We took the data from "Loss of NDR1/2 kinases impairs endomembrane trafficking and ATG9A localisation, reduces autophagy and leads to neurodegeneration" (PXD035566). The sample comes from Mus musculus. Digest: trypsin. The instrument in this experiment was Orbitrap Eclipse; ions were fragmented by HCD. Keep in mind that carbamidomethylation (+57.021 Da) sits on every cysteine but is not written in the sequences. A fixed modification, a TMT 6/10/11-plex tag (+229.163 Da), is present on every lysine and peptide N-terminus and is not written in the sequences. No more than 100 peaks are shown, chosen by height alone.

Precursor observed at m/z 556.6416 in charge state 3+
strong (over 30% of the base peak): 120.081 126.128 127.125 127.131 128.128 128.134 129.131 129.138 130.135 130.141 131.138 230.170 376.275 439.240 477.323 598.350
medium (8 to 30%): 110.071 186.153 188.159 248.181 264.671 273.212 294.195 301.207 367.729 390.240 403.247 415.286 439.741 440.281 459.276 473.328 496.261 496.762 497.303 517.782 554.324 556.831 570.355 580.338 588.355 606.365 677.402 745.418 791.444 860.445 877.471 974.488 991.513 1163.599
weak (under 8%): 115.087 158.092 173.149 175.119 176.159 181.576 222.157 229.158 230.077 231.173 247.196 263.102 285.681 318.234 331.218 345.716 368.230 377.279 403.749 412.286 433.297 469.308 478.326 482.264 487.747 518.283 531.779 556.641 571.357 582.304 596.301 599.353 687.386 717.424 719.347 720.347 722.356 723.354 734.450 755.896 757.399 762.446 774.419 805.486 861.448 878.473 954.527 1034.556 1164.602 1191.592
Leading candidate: ARGTFDNAETK
Match confidence: 99%
Formula: C66[13C]8H120N18[15N]2O23; Monoisotopic mass: 1666.9044 Da; Precursor error: -0.9 ppm; Share of listed intensity explained: 82%; Protein match: Cytoplasmic dynein 1 heavy chain 1 (Dync1h1, Q9JHU4)
Marked peaks: y1 = 376.275; y2 = 477.323; y3 = 606.365; y4 = 677.402; y5 = 791.444; b1 = 301.207; b2++ = 229.158; b5 = 762.446; b6 = 877.471; b6++ = 439.240; b7 = 991.513; b7++ = 496.261; b8++ = 531.779; b9 = 1191.592; b9++ = 596.301; y3-H2O = 588.355; y5-NH3 = 774.419; b2-NH3 = 440.281; b3-NH3 = 497.303; b4-NH3 = 598.350; b5-NH3 = 745.418; b6-NH3 = 860.445; b7-NH3 = 974.488; b7-NH3++ = 487.747; a1 = 273.212; a5 = 734.450; a9 = 1163.599; precursor+++ = 556.641; internal-DN = 230.077; internal-FD = 263.102; immonium F = 120.081; tag ion = 230.170; reporter ion = 126.128; reporter ion = 127.125; reporter ion = 127.131; reporter ion = 128.128; reporter ion = 128.134; reporter ion = 129.131; reporter ion = 129.138; reporter ion = 130.135; reporter ion = 130.141; reporter ion = 131.138; tag ion iso1 = 231.173; y1 iso1 = 377.279; b6++ iso1 = 439.741; y2 iso1 = 478.326; b7++ iso1 = 496.762; b4-NH3 iso1 = 599.353; b6-NH3 iso1 = 861.448; b6 iso1 = 878.473; a9 iso1 = 1164.602